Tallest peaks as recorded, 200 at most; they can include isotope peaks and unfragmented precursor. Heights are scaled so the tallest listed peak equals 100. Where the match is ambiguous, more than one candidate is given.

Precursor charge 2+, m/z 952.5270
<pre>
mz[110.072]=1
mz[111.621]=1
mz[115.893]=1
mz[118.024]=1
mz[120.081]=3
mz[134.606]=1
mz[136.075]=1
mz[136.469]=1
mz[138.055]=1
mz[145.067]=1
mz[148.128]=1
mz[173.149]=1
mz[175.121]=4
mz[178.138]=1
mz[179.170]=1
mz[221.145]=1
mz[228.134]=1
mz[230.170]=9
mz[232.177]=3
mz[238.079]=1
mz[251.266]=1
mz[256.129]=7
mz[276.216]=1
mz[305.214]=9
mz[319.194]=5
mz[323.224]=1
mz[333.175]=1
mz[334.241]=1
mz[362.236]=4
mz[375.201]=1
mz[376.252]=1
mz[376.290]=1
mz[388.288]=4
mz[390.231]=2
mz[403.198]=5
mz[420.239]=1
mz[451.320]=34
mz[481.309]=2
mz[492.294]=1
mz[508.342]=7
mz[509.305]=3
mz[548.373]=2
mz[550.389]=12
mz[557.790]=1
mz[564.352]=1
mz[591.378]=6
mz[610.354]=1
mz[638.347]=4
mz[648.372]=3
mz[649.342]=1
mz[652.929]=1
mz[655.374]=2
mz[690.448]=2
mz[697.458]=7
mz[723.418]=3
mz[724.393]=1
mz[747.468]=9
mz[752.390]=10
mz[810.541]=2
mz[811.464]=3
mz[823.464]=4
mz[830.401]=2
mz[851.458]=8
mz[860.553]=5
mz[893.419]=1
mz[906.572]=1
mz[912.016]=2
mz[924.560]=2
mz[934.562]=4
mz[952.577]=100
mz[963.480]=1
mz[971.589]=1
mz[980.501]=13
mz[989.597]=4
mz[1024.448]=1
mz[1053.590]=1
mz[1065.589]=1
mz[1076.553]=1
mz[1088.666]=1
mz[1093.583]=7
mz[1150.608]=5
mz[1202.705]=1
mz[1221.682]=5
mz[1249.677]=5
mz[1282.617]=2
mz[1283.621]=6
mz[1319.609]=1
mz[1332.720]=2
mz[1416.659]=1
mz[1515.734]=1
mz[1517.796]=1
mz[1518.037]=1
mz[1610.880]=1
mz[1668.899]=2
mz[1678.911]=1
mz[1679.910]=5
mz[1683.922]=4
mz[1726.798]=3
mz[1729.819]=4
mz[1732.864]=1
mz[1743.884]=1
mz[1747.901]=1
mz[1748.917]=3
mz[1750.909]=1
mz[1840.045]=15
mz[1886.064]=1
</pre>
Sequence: [TMTpro]-GFENVELGVM[Oxidation]GK[TMTpro], probability 0.99
Elemental formula: C72[13C]14H140N16[15N]4O25S; Precursor mass error: +1.3 ppm; Intensity explained: 39%; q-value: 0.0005
Interpreted peaks: F immonium (120.081), tag ion (305.214), a1 (334.241), b1 (362.236), y1 (451.320), a2 (481.309), y2 (508.342), b2 (509.305), y3-CH4SO (591.378), a3 (610.354), b3 (638.347), y3 (655.374), y4-CH4SO (690.448), a4 (724.393), y5-CH4SO (747.468), b4 (752.390), y5 (811.464), a5 (823.464), b5 (851.458), y6-CH4SO (860.553), b6-NH3 (963.480), b6 (980.501), y7-CH4SO (989.597), y7 (1053.590), a7 (1065.589), b7-NH3 (1076.553), y8-CH4SO (1088.666), b7 (1093.583), b8 (1150.608), y9-CH4SO (1202.705), a9 (1221.682), b9 (1249.677), b10-CH4SO (1332.720)

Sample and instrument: Sample source (organism): Mus musculus. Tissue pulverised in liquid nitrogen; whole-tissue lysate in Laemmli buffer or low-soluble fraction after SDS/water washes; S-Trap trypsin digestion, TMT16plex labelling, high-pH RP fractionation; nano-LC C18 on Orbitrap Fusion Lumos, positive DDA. The proteins were cleaved with trypsin. MS/MS acquired on Orbitrap Fusion Lumos.